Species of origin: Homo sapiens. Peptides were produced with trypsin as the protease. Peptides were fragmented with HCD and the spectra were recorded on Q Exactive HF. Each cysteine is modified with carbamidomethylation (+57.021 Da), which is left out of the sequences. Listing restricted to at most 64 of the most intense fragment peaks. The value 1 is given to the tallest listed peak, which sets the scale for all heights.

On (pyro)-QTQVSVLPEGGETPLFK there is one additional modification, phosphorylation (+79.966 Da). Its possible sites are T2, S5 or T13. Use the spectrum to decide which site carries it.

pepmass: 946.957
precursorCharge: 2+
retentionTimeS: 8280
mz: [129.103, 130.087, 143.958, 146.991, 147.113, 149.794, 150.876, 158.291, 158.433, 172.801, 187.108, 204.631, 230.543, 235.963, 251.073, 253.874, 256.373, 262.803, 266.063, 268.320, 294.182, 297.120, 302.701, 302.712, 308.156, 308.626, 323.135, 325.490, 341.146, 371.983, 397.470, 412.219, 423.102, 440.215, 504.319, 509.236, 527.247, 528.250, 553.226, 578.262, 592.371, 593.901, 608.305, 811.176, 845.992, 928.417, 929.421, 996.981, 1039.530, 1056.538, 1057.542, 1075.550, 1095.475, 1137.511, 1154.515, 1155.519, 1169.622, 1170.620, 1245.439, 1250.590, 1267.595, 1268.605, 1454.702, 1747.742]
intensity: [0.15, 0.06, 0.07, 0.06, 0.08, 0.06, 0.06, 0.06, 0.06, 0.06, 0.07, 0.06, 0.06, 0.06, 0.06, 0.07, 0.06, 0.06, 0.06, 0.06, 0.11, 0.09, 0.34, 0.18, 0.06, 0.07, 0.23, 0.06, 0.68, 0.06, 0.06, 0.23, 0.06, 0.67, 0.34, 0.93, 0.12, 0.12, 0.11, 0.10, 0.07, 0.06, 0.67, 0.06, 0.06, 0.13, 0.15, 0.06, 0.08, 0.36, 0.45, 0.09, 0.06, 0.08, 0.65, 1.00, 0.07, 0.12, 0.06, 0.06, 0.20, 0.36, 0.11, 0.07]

The modified site is T13, giving (pyro)-QTQVSVLPEGGET(ph)PLFK. y8 at 928.417, y10 at 1154.515 and y11 at 1267.595 can be matched with the modification on T13, but not with it on S5. T13 accounts for b3 at 341.146, b4 at 440.215 and y10 at 1154.515, which T2 cannot do.

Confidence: firm, 99%
Peak annotations: 147.113 y1 | 294.182 y2 | 504.319 y4 | 928.417 y8 | 1154.515 y10 | 1267.595 y11 | 341.146 b3 | 440.215 b4 | 527.247 b5 | 129.103 y1-H2O | 130.087 y1-NH3 | 1056.538 y10-H3PO4 | 1169.622 y11-H3PO4 | 323.135 b3-H2O | 509.236 b5-H2O | 608.305 b6-H2O | 412.219 a4 | 187.108 int VS | 929.421 y8 13C | 1057.542 y10-H3PO4 13C